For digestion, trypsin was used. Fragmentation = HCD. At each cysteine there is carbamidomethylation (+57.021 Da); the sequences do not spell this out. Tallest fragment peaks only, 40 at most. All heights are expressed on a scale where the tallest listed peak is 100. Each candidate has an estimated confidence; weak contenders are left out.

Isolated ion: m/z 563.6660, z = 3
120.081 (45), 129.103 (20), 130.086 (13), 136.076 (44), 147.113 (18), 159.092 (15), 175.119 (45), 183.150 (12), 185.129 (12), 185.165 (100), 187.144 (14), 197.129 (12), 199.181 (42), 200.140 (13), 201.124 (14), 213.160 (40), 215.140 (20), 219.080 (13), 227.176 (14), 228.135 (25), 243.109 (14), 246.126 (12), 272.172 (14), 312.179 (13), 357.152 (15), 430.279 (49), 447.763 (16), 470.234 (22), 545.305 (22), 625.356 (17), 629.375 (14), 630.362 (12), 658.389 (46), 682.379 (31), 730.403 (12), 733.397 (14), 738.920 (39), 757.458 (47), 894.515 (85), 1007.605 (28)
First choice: VLLNNQIHVLDLAAR, 0.99
Modifications: none
Theoretical neutral mass: 1687.9733 Da
Share of listed intensity explained: 68%
Bond coverage: 9 of 14
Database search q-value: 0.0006
Specificity: one end was not made by the enzyme
Fragment matches: 185.165 -> a2, 894.515 -> y8, 430.279 -> y4, 757.458 -> y7, 658.389 -> y6, 175.119 -> y1, 199.181 -> int(LL-CO), 213.160 -> b2, 738.920 -> y13^2+, 1007.605 -> y9, 228.135 -> int(LN), 545.305 -> y5, 470.234 -> int(LNNQ), 625.356 -> y11^2+, 447.763 -> y8^2+, 357.152 -> int(NNQ), 227.176 -> int(LL), 243.109 -> int(NQ), 200.140 -> int(LN-CO), 630.362 -> b11^2+, 185.129 -> int(LA), 730.403 -> y13-NH3^2+